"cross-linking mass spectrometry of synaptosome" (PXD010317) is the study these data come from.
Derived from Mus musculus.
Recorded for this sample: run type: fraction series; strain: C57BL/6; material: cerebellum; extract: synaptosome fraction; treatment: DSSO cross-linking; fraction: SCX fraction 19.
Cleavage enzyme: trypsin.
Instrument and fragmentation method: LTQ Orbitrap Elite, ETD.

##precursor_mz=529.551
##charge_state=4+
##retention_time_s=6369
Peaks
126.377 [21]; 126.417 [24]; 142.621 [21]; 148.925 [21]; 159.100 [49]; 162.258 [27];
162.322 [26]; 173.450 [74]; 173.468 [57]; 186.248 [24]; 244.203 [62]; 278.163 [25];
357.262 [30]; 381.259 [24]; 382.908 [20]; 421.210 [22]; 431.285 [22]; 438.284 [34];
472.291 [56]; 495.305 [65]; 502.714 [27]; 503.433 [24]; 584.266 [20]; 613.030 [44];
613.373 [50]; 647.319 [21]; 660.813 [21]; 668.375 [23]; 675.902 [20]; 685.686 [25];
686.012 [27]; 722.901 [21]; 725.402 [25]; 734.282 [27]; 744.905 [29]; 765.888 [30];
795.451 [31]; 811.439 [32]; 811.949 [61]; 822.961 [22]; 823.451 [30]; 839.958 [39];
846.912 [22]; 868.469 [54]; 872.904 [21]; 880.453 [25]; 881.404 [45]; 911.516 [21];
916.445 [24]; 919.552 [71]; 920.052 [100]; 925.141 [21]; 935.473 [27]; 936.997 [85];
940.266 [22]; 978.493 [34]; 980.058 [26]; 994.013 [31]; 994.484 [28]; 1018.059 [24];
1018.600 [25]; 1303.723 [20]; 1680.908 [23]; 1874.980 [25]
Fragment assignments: z3 +IIK (357.262), z4 +D (472.291), z15(2+) (811.439), z16(2+) +G (839.958), z17(2+) +G (868.469), c2 +IL (244.203), c3 +H (381.259), c4 +G (438.284), c5 +G (495.305), c14(2+) (744.905), c16(2+) +VG (822.961), c17(2+) +D (880.453), c18(2+) +I (936.997)
Proposed peptides:
1) ILHGGM[Oxidation]VAQQGLLHVGDIIK, very likely
PTMs: oxidation on M6 | Calculated monoisotopic mass: 2114.1670 Da | Explained intensity: 26% | Bond coverage: 8 of 19 | Source protein: MAGUK p55 subfamily member 2 (Mpp2, Q9WV34) | Species: Mus musculus | Measured neutral mass: 2114.175 Da | Residues whose order the peaks leave open: M6-H14, V15-G16, I19-K20